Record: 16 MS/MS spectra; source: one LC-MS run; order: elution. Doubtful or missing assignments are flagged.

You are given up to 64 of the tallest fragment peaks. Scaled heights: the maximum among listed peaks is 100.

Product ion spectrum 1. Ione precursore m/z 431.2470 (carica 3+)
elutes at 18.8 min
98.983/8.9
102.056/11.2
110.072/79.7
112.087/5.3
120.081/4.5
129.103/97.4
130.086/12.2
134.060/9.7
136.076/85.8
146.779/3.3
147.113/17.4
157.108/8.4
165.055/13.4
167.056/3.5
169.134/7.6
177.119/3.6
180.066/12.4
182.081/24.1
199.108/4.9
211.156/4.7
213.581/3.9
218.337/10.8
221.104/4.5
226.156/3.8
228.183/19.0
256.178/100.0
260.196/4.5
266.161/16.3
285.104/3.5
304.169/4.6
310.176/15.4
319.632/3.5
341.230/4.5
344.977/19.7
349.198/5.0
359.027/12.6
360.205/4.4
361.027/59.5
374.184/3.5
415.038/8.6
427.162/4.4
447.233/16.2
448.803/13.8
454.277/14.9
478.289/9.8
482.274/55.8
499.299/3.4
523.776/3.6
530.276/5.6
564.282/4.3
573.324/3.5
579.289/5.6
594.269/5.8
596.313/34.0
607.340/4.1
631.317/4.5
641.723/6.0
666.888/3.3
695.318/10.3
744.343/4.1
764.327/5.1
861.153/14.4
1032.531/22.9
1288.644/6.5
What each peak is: none made
Candidate: no confident match

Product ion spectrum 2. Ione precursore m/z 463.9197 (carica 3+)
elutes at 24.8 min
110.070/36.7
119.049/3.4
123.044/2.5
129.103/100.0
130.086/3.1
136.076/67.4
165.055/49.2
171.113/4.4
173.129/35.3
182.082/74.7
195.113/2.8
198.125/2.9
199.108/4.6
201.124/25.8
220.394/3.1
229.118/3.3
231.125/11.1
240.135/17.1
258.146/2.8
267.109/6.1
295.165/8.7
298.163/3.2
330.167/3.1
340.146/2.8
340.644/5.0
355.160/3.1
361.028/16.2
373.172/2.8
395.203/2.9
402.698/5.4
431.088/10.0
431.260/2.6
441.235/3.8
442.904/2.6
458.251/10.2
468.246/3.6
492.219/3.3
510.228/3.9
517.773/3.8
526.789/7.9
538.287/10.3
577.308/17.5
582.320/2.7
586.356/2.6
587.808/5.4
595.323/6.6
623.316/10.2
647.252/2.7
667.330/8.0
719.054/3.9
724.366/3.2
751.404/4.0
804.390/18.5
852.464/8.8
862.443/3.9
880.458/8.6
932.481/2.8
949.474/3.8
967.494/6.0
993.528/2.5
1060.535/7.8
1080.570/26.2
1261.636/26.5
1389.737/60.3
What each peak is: 110.070 = immonium H, 136.076 = immonium Y, 182.082 = y1, 198.125 = b2-18, 199.108 = b2-17, 295.165 = y2, 330.167 = internal-SLE, 355.160 = internal-EKD-18, 373.172 = internal-EKD, 395.203 = internal-EKH, 402.698 = y6^2, 441.235 = b4-17, 510.228 = internal-HEKD, 538.287 = y4, 586.356 = b5, 587.808 = y9^2, 667.330 = y5, 804.390 = y6, 852.464 = b7, 932.481 = y7, 1261.636 = y10, 1389.737 = prec
Candidate: KSLEKHEKDLY (confident, 99%)
Modifications: none
Formula: C62H100N16O20
Calculated mass: 1388.7300 Da
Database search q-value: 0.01

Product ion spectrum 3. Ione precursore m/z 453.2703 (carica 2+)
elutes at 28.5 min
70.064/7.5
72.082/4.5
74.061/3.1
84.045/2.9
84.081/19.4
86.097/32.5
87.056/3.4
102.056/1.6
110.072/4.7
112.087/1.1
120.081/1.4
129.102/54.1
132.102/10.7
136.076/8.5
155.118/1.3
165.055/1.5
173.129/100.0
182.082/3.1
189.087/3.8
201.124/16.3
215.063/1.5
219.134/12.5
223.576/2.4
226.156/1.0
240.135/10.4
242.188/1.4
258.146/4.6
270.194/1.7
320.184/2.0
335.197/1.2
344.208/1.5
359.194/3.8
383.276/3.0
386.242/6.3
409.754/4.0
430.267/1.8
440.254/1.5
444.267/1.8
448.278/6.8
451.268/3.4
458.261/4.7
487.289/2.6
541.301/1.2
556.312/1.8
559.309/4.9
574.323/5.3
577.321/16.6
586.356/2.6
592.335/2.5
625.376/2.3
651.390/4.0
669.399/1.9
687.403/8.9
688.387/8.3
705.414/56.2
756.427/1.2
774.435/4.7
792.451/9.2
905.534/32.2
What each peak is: 74.061 = immonium T, 84.045 = immonium E-18, 84.081 = immonium K-17, 86.097 = immonium L/I, 102.056 = immonium E, 132.102 = y1, 173.129 = a2, 189.087 = internal-TS, 201.124 = b2, 219.134 = y2, 240.135 = internal-KE-18, 242.188 = internal-LK, 258.146 = internal-KE, 320.184 = y3, 335.197 = b6-18^2, 344.208 = b6^2, 359.194 = internal-EKT, 386.242 = internal-KEK, 409.754 = y7^2, 430.267 = y4-18, 440.254 = b4-18, 444.267 = prec-18^2, 448.278 = y4, 458.261 = b4, 487.289 = internal-KEKT, 559.309 = y5-18, 577.321 = y5, 586.356 = b5, 669.399 = b6-18, 687.403 = b6, 688.387 = y6-17, 705.414 = y6, 756.427 = b7-18, 774.435 = b7, 905.534 = prec
Candidate: SLKEKTSL (confident, 99%)
Modifications: none
Formula: C39H72N10O14
Calculated mass: 904.5229 Da
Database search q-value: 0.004

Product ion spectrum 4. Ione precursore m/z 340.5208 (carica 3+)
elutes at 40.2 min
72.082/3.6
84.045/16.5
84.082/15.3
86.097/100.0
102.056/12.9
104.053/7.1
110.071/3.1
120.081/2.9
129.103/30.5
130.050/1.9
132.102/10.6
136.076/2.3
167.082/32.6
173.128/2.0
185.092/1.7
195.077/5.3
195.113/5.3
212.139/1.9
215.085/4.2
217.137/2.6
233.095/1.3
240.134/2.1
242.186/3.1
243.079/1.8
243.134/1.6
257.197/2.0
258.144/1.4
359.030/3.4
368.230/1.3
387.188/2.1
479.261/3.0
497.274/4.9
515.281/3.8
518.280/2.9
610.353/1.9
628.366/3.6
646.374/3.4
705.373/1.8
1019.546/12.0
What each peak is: 84.045 = immonium E-18, 84.082 = immonium K-17, 86.097 = immonium L/I, 102.056 = immonium E, 104.053 = immonium M, 132.102 = y1, 185.092 = b3-18^2, 240.134 = b2-18, 242.186 = internal-KL, 243.134 = internal-LE, 258.144 = b2, 387.188 = b3, 497.274 = b4-18, 515.281 = b4, 610.353 = b5-18, 628.366 = b5, 1019.546 = prec
Candidate: KEEKLEML (probable, 95%)
Modifications: none
Formula: C44H78N10O15S
Calculated mass: 1018.5369 Da
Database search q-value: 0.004

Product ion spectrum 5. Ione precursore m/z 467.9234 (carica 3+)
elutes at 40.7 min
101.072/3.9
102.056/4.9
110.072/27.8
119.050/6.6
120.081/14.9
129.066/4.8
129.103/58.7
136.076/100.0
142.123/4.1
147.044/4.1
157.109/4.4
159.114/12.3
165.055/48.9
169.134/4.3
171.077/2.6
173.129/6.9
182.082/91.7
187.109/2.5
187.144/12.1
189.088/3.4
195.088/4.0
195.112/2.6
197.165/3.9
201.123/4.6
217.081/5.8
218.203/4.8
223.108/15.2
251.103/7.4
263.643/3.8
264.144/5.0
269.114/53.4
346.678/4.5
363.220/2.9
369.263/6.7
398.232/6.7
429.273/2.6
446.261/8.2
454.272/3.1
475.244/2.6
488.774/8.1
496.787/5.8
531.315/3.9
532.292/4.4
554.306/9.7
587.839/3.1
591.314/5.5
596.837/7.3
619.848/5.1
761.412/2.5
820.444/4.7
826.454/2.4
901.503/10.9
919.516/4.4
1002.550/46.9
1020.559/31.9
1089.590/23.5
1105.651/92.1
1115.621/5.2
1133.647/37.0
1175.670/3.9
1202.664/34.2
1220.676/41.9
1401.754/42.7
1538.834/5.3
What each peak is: 102.056 = immonium E, 136.076 = immonium Y, 173.129 = internal-VT-28, 182.082 = y1, 189.088 = internal-SE-28, 201.123 = internal-VT, 217.081 = internal-SE, 251.103 = y2-18, 269.114 = y2, 346.678 = b5^2, 820.444 = b6, 901.503 = b7-18, 919.516 = b7, 1002.550 = b8-18, 1020.559 = b8, 1105.651 = a9, 1133.647 = b9, 1202.664 = b10-18, 1220.676 = b10, 1401.754 = prec
Candidate: RYRSEKVTISY (probable, 95%)
Modifications: none
Formula: C62H100N18O19
Calculated mass: 1400.7412 Da
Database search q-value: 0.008

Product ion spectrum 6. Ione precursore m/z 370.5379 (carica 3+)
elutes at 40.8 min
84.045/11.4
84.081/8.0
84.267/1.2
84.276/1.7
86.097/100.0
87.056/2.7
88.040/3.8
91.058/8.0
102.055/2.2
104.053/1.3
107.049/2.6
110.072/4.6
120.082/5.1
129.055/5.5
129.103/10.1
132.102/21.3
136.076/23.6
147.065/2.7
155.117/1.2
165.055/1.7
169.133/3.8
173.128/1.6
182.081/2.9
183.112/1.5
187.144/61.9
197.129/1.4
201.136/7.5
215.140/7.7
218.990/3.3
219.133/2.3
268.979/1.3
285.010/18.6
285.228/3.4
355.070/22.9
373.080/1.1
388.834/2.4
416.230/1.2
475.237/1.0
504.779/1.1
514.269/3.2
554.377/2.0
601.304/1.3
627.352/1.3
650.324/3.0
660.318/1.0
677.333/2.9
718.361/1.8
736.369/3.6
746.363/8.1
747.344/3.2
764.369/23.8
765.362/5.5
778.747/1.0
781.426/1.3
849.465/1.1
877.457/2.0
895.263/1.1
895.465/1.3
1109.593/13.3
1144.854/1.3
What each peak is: 84.081 = immonium K-17, 86.097 = immonium L/I, 87.056 = immonium N, 88.040 = immonium D, 132.102 = y1, 136.076 = immonium Y, 187.144 = a2, 197.129 = b2-18, 215.140 = b2, 219.133 = y2, 504.779 = y8^2, 781.426 = y6, 877.457 = y7-18, 895.465 = y7, 1109.593 = prec
Candidate: TLNKRDYSL (probable, 95%)
Modifications: none
Formula: C48H80N14O16
Calculated mass: 1108.5877 Da
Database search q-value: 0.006

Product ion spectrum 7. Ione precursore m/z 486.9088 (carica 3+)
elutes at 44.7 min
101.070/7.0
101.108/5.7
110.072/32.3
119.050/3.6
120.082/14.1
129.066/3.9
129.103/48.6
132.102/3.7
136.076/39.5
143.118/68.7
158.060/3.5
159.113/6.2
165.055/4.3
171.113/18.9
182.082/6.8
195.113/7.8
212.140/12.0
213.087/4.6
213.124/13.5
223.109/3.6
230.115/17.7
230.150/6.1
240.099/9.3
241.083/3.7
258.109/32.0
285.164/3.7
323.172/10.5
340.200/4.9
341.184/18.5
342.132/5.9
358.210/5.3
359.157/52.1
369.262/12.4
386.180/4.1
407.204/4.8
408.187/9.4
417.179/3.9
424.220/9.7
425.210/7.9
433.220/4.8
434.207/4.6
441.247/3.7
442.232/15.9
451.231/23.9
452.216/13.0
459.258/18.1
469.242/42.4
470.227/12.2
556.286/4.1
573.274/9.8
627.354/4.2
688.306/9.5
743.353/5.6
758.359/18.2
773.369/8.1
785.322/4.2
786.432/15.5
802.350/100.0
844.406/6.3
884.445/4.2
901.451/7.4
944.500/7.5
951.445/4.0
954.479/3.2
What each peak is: none made
Candidate: no confident match

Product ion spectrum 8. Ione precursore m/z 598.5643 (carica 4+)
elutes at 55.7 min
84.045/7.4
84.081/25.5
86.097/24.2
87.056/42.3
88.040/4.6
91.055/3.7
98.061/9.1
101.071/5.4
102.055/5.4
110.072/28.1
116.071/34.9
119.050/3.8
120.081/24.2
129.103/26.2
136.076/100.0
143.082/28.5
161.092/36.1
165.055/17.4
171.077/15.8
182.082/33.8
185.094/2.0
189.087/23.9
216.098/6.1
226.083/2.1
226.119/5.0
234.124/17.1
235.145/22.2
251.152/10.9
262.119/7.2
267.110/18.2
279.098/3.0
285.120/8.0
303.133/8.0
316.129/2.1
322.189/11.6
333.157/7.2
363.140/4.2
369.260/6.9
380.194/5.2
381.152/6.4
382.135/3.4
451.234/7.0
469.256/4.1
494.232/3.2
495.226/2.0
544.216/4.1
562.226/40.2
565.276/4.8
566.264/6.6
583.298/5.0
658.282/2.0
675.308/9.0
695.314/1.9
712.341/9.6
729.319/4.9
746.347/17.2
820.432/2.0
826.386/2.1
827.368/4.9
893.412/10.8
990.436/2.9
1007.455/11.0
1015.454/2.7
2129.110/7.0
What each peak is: none made
Candidate: no confident match

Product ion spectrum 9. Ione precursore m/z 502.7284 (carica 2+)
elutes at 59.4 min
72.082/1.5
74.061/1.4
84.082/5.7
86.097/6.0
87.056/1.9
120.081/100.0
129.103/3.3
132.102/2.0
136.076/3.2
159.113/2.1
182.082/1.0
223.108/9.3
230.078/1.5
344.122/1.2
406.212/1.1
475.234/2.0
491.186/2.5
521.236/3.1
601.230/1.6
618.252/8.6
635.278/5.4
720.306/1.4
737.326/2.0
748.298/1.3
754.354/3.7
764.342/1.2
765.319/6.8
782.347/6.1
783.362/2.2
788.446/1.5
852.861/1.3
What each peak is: 84.082 = immonium K-17, 87.056 = immonium N, 120.081 = immonium F, 136.076 = immonium Y, 223.108 = y2, 230.078 = internal-ND, 344.122 = internal-NDN, 406.212 = b3, 491.186 = internal-NDNF, 521.236 = b4, 618.252 = b5-17, 635.278 = b5, 754.354 = a6, 764.342 = b6-18, 765.319 = b6-17, 782.347 = b6
Candidate: KYNDNFFG (probable, 85%)
Modifications: none
Formula: C47H61N11O14
Calculated mass: 1003.4399 Da
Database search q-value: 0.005

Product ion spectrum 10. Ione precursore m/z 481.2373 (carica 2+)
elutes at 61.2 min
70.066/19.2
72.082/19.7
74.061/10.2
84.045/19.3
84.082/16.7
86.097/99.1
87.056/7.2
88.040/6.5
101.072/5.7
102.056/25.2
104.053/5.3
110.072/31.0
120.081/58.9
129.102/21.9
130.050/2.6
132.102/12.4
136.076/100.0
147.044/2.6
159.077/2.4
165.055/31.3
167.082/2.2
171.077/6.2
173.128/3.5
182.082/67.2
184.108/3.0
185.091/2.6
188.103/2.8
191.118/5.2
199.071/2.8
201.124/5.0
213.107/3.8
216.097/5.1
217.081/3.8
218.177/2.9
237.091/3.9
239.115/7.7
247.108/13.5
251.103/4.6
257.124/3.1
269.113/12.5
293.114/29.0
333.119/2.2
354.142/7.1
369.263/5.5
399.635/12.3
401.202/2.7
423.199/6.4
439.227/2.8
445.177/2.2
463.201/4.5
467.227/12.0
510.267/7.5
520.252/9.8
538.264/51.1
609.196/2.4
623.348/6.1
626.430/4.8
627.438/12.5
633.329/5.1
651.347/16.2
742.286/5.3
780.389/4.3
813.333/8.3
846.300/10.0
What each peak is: 74.061 = immonium T, 84.045 = immonium E-18, 86.097 = immonium L/I, 88.040 = immonium D, 102.056 = immonium E, 110.072 = immonium H, 136.076 = immonium Y, 182.082 = y1, 199.071 = internal-TD-18, 217.081 = internal-TD, 239.115 = b2, 293.114 = y2-18, 354.142 = b3, 401.202 = internal-TDLA, 467.227 = b4, 510.267 = a5, 520.252 = b5-18, 538.264 = b5, 651.347 = b6, 780.389 = b7
Candidate: HTDLAIEY (probable, 95%)
Modifications: none
Formula: C43H64N10O15
Calculated mass: 960.4553 Da
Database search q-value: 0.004

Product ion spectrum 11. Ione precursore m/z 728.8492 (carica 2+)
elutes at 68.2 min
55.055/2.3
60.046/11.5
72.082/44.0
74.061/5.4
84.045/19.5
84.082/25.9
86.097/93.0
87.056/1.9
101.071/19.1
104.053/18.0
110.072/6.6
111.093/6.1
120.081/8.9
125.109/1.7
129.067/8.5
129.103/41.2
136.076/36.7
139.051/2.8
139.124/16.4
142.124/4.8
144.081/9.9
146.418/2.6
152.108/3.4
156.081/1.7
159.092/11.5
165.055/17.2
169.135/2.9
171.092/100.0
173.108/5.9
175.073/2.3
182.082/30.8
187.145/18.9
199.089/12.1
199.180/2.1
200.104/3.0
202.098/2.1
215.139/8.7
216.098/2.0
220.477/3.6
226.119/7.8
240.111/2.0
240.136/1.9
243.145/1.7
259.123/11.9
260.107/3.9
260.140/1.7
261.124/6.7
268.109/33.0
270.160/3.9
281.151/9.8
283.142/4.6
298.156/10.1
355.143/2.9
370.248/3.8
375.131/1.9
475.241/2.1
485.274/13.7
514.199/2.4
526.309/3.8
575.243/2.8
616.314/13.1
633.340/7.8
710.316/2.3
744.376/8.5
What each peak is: none made
Candidate: unknown

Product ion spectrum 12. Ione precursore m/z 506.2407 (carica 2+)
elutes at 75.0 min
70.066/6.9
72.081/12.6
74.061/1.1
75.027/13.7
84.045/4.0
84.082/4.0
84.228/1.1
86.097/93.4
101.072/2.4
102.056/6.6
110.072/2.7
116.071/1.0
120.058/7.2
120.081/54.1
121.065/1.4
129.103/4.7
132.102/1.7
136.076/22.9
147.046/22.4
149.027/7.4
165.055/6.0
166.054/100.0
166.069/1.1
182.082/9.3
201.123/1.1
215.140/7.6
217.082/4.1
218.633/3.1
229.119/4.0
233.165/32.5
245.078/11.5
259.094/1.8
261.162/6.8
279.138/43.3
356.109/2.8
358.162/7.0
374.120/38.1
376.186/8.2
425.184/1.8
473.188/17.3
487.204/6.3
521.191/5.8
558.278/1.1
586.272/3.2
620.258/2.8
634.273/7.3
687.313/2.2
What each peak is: 72.081 = immonium V, 84.045 = immonium E-18, 86.097 = immonium L/I, 102.056 = a1, 120.081 = immonium F, 166.054 = y1, 215.140 = y2-64, 217.082 = a2, 233.165 = internal-FL-28, 245.078 = b2, 261.162 = internal-FL, 279.138 = y2, 356.109 = b3-18, 358.162 = internal-DEL, 374.120 = b3, 487.204 = b4, 558.278 = a5, 586.272 = b5
Candidate: EDELVFLM(+15.99) (probable, 90%)
Modifications: oxidation on M8
Formula: C45H70N8O16S
Calculated mass: 1010.4630 Da
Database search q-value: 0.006

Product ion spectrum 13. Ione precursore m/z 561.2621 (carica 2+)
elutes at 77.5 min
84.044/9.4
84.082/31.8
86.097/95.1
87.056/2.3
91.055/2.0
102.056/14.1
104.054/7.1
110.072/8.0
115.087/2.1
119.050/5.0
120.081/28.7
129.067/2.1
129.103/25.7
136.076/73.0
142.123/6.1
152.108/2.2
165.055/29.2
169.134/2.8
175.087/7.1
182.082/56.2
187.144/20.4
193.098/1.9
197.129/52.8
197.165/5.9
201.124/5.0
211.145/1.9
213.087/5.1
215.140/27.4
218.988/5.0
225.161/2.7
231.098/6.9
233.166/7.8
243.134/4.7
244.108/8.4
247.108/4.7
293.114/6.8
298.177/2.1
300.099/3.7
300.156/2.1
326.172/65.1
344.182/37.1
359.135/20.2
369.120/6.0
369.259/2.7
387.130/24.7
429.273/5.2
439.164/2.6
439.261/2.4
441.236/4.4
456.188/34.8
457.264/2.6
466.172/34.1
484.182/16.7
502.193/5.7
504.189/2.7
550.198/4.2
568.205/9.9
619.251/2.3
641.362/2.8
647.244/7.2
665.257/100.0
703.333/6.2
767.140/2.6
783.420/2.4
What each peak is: none made
Candidate: no reliable match

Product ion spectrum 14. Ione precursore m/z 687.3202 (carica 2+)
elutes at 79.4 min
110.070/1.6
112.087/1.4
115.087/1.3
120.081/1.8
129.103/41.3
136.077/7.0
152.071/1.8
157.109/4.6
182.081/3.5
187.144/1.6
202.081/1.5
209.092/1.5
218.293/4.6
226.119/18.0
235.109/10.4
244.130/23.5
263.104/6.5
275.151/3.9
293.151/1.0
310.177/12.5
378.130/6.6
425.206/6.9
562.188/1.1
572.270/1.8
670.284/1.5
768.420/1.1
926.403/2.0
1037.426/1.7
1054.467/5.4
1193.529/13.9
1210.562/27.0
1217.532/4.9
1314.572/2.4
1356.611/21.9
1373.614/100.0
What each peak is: none made
Candidate: unassigned

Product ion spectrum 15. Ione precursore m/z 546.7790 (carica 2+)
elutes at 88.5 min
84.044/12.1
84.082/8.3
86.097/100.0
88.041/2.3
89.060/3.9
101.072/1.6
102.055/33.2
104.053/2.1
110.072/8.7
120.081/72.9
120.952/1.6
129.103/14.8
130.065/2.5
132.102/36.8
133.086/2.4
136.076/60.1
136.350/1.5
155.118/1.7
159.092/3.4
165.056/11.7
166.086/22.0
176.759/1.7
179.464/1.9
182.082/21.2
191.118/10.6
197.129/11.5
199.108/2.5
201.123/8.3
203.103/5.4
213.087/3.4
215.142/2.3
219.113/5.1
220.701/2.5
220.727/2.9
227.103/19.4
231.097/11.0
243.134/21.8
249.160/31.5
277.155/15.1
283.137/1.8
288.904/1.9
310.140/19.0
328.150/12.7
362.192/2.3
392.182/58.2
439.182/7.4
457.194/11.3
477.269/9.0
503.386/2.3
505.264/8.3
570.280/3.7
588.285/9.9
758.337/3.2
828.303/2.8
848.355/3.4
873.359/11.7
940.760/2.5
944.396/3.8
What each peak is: 84.044 = immonium E-18, 86.097 = immonium L/I, 88.041 = immonium D, 102.055 = immonium E, 132.102 = y1, 136.076 = immonium Y, 199.108 = internal-PE-28, 203.103 = internal-ET-28, 213.087 = internal-ET-18, 227.103 = internal-PE, 231.097 = internal-ET, 243.134 = y2-18, 249.160 = a2, 277.155 = b2, 310.140 = internal-PET-18, 328.150 = internal-PET, 362.192 = y3, 392.182 = b3, 457.194 = internal-PETE, 477.269 = a4, 505.264 = b4, 570.280 = y5-18, 588.285 = y5
Candidate: YIDIPETEL (likely, 80%)

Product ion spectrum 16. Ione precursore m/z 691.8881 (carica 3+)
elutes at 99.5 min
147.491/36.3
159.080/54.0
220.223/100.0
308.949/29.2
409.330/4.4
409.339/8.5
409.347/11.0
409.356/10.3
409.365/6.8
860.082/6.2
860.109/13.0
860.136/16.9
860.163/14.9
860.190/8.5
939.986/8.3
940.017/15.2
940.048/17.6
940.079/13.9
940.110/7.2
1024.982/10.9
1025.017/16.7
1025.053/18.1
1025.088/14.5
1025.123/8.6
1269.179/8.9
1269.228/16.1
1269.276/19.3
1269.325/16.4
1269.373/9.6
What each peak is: none made
Candidate: unknown

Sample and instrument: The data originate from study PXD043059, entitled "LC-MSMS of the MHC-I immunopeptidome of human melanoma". Source species: Homo sapiens. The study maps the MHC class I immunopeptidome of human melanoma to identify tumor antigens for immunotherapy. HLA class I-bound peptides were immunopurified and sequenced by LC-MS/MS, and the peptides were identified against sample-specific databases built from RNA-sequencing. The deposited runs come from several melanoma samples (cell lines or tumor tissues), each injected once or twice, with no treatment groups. The sample: extract: MHC class I immunoprecipitated peptides. These are peptides measured without any protease digest. Recorded on orbitrap.